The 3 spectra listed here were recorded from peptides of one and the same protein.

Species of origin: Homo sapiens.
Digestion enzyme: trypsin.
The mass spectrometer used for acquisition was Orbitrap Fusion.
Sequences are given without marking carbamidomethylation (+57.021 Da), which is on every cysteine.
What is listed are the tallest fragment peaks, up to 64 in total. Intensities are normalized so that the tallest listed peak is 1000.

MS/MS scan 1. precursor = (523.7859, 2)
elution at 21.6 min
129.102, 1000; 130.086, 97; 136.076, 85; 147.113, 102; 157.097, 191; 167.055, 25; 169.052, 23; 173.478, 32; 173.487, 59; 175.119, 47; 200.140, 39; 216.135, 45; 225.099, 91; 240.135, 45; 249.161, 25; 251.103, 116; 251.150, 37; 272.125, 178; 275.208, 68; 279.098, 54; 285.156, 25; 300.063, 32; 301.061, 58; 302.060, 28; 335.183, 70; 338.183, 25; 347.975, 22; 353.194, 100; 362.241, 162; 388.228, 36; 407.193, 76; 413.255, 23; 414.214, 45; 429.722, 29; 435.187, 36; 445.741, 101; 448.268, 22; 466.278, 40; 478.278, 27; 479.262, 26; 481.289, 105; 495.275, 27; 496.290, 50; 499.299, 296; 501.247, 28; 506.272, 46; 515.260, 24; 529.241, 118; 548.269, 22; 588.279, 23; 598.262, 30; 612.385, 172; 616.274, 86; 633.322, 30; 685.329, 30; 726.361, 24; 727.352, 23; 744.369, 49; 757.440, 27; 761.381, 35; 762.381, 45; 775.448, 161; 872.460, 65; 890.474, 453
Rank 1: GVDYIHSKK
Est. probability: 99%
Annotation: a2 (129.102), y1-NH3 (130.086), imm Y (136.076), y1 (147.113), b2 (157.097), internal-SK (216.135), internal-HS (225.099), internal-DY-CO (251.103), internal-IH (251.150), b3 (272.125), y2 (275.208), internal-DY (279.098), internal-HSK-H2O (335.183), internal-IHS (338.183), internal-HSK (353.194), y3 (362.241), y6++ (388.228), a4 (407.193), internal-YIH (414.214), b4 (435.187), y7++ (445.741), internal-IHSK (466.278), y4-H2O (481.289), y8++ (495.275), y4 (499.299), internal-YIHS (501.247), internal-DYIH (529.241), b5 (548.269), y5 (612.385), b6 (685.329), y6-H2O (757.440), y6 (775.448), y7-H2O (872.460), y7 (890.474)

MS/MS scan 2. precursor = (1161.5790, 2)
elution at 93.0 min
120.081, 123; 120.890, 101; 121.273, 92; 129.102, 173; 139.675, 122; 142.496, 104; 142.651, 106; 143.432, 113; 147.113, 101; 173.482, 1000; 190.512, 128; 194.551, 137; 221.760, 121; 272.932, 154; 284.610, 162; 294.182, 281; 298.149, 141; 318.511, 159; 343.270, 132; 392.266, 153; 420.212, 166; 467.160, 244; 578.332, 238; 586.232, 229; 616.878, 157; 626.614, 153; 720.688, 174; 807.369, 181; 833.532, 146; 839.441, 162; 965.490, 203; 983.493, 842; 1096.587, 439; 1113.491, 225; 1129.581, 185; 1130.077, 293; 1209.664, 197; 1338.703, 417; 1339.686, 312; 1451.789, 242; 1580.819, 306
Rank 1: FGM(ox)DFKEIELIGSGGFGQVFK
Est. probability: 99%
Annotation: imm F (120.081), y1-H2O (129.102), y1 (147.113), y2 (294.182), b4 (467.160), y5 (578.332), b7-CH4SO (807.369), y8 (839.441), y10-H2O (965.490), y10 (983.493), y11 (1096.587), b9 (1113.491), prec-CH4SO++ (1129.581), prec-CH4SO++ isotope (1130.077), y12 (1209.664), y13 (1338.703), y14 (1451.789), y15 (1580.819)

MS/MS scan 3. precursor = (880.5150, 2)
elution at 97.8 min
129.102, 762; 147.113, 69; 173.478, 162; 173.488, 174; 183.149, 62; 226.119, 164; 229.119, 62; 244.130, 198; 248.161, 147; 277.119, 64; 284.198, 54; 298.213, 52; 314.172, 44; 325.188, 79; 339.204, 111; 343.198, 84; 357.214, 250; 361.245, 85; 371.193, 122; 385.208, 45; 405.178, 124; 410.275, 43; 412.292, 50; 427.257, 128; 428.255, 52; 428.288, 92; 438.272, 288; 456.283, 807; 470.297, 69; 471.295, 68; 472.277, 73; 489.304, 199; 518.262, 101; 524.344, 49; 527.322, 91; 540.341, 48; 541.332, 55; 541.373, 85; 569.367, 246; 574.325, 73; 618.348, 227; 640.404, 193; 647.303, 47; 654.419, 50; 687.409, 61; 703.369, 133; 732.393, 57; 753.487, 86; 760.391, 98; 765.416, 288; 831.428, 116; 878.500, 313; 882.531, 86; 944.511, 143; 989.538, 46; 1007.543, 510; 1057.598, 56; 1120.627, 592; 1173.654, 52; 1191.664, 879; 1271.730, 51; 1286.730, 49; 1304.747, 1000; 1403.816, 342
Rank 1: LDKVLALELFEQITK
Est. probability: 99%
Annotation: y1-H2O (129.102), y1 (147.113), b2 (229.119), internal-DK (244.130), y2 (248.161), internal-FE (277.119), internal-VLA (284.198), internal-LAL (298.213), internal-ALE (314.172), b3-H2O (339.204), internal-DKV (343.198), b3 (357.214), y3 (361.245), internal-EQI (371.193), internal-FEQ (405.178), internal-KVLA (412.292), internal-LALE (427.257), a4 (428.288), b4-H2O (438.272), b4 (456.283), y4-H2O (471.295), y4-NH3 (472.277), y4 (489.304), internal-LFEQ (518.262), a5 (541.373), b5 (569.367), y5 (618.348), b6 (640.404), b7 (753.487), y6 (765.416), y7 (878.500), b8 (882.531), y8-H2O (989.538), y8 (1007.543), y9 (1120.627), y10-H2O (1173.654), y10 (1191.664), b11 (1271.730), y11-H2O (1286.730), y11 (1304.747), y12 (1403.816)

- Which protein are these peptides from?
  Interferon-induced, double-stranded RNA-activated protein kinase (EIF2AK2, P19525).

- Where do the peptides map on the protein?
  FGMDFKEIELIGSGGFGQVFK (263-283), LDKVLALELFEQITK (386-400), GVDYIHSKK (401-409).

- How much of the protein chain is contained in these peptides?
  They cover 45 of 551 residues (8%).